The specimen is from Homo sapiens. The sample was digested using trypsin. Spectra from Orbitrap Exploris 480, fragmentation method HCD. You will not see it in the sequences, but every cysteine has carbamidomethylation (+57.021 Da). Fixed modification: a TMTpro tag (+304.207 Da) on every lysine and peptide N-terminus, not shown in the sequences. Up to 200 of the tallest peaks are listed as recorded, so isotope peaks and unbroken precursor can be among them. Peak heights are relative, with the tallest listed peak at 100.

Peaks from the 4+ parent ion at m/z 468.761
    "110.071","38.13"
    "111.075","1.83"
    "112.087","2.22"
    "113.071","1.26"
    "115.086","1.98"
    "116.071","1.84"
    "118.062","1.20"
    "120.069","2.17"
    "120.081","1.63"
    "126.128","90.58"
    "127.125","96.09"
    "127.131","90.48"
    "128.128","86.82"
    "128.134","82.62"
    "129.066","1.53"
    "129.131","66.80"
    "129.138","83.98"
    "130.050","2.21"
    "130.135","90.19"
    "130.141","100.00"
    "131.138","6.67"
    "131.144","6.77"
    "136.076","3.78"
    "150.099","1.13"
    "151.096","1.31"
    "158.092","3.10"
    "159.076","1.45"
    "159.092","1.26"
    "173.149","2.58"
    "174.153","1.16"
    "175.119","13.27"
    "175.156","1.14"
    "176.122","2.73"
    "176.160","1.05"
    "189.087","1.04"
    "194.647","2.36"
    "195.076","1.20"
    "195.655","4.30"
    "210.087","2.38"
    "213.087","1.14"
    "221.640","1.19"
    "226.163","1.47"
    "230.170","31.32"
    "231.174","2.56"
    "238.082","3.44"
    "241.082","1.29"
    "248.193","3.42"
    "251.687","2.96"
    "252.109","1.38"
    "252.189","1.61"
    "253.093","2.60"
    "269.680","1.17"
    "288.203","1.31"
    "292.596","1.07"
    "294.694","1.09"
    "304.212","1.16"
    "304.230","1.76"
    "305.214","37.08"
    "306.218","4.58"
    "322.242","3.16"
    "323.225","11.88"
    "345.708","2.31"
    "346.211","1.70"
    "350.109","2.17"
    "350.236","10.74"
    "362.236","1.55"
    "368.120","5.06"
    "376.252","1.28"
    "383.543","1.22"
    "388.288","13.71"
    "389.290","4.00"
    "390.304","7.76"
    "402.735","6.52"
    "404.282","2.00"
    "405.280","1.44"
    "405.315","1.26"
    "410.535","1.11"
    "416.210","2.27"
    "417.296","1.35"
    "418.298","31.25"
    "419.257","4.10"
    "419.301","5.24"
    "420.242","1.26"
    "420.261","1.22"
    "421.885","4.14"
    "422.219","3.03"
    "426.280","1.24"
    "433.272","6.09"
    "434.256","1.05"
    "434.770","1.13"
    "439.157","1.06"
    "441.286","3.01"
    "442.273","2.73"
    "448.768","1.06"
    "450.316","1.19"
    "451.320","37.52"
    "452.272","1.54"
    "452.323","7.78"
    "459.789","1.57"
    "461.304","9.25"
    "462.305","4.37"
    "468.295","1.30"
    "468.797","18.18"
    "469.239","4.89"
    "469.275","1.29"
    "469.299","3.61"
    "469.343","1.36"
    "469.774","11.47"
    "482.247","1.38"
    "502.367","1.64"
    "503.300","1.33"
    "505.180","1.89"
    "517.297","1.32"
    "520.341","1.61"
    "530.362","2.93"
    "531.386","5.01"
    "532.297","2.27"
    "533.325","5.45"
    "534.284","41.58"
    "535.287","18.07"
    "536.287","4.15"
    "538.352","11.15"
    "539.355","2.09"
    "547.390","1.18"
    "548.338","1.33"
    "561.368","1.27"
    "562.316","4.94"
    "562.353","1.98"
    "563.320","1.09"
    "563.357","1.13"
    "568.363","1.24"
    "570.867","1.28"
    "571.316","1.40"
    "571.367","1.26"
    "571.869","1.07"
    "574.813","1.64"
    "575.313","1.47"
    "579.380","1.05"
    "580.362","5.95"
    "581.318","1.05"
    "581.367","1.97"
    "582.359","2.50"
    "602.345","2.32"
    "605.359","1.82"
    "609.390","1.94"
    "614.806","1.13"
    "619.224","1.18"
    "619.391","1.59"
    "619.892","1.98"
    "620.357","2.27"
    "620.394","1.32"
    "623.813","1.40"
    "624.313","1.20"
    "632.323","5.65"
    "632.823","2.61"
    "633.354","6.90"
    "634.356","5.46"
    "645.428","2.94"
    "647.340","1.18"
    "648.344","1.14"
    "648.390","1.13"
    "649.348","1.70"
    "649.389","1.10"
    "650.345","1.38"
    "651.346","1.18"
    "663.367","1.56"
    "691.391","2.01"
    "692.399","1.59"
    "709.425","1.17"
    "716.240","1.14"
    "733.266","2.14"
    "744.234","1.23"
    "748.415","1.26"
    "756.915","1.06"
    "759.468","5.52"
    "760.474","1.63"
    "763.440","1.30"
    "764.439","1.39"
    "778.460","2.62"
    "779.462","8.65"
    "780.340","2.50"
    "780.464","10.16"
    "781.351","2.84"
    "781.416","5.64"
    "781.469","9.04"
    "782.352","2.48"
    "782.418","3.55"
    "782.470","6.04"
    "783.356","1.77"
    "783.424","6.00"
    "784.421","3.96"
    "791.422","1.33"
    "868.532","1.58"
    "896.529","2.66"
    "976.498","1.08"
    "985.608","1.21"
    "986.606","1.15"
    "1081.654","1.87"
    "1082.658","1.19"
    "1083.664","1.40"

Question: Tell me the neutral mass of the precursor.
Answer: Result 1871.015 Da; calc: (m/z − 1.00728) × 4.

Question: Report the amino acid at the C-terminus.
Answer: Lysine, K.

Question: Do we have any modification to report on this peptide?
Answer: No, none.

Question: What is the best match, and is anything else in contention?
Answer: LLNNHHDDASK [secure, 99%]

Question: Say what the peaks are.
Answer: y1 (451.32), y1^2 (226.16), y2 (538.35), y2^2 (269.68), y3 (609.39), y6 (976.50), b1 (418.30), b2 (531.39), b3 (645.43), b4 (759.47), b5 (896.53), b5^2 (448.77), b6^2 (517.30), b7^2 (574.81), b7^3 (383.54), b8^2 (632.32), b8^3 (421.89), y2-18 (520.34), b8-17^2 (623.81), a1 (390.30), a5 (868.53), HDD internal (368.12), HDDA internal (439.16), HHDD internal (505.18), H immonium (110.07), whole tag (305.21), reporter ion (126.13), reporter ion (127.13), reporter ion (127.13), reporter ion (128.13), reporter ion (128.13), reporter ion (129.13), reporter ion (129.14), reporter ion (130.14), reporter ion (130.14), reporter ion (131.14), reporter ion (131.14), H immonium M+1 (111.08), whole tag M+1 (306.22), b1 M+1 (419.30), b8^3 M+1 (422.22), y1 M+1 (452.32), y2 M+1 (539.36), b7^2 M+1 (575.31), b8-17^2 M+1 (624.31), b8^2 M+1 (632.82), b4 M+1 (760.47)

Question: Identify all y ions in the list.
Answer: y1, y2, y3 and y6.

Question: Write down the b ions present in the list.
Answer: b1, b2, b3, b4, b5, b6, b7 and b8.